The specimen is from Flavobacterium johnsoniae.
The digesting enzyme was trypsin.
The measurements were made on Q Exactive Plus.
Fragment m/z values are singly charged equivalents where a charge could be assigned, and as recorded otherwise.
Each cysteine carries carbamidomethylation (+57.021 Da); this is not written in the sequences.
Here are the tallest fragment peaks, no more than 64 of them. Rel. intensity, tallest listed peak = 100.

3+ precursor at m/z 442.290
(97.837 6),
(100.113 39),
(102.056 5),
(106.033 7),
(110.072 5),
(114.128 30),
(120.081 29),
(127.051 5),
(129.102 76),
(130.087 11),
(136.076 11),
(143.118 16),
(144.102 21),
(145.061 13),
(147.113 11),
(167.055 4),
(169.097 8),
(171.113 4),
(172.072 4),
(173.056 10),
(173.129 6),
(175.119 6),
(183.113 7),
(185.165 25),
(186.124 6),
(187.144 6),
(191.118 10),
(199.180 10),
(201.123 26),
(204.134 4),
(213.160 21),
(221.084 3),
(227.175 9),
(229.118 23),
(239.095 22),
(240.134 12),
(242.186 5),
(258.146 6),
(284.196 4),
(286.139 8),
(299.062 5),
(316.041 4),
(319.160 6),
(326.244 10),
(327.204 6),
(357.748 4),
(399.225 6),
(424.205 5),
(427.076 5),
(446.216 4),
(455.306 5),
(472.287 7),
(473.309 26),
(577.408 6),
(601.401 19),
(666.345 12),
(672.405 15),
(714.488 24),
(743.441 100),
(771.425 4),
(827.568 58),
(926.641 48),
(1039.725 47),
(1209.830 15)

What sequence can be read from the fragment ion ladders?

The neutral mass calculated from the precursor m/z 442.290 and charge 3+ is 1323.848 Da.

y series, read from the C-terminus, starting from water plus a proton (19.018):
y1 147.113: +128.095 = K
y? 473.309: +326.196 = a gap, not read here
y? 601.401: +128.092 = K
y? 714.488: +113.087 = L/I
y? 827.568: +113.080 = L/I
y? 926.641: +99.073 = V
y? 1039.725: +113.084 = L/I
y? 1209.830: +170.105 = maybe A + V, or G + L/I; order not shown
From the end of the y ladder to the whole peptide (MH+): 115.03 = possibly D

Start at 1.007 (a proton) and follow the b series from the N-terminus:
b2 173.056: +172.049 = maybe D + G; order not shown
b3 286.139: +113.083 = L/I
b4 399.225: +113.086 = L/I

The complement of y 1209.830 lies 57.02 from b 173.056: G

What the steps support is [115.03]GLLVLLK[326.196]K; they leave the rest open. Mass does not tell L from I, so L stands for either.

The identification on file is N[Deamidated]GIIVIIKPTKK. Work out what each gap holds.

N[Deamidated] weighs 115.027, for the gap of 115.03.
PTK weighs 326.195, for the gap of 326.196.
Its calculated mass is 1323.849 Da, and the precursor gives 1323.848.

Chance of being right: 90%
Interpreted peaks:
m/z 129.102: y1-H2O
m/z 130.087: y1-NH3
m/z 145.061: a2
m/z 147.113: y1
m/z 173.056: b2
m/z 258.146: a3
m/z 284.196: internal GII
m/z 286.139: b3
m/z 326.244: internal IIV
m/z 327.204: internal KPT
m/z 357.748: y6^2
m/z 399.225: b4
m/z 473.309: y4
m/z 601.401: y5
m/z 714.488: y6
m/z 827.568: y7
m/z 926.641: y8
m/z 1039.725: y9
m/z 1209.830: y11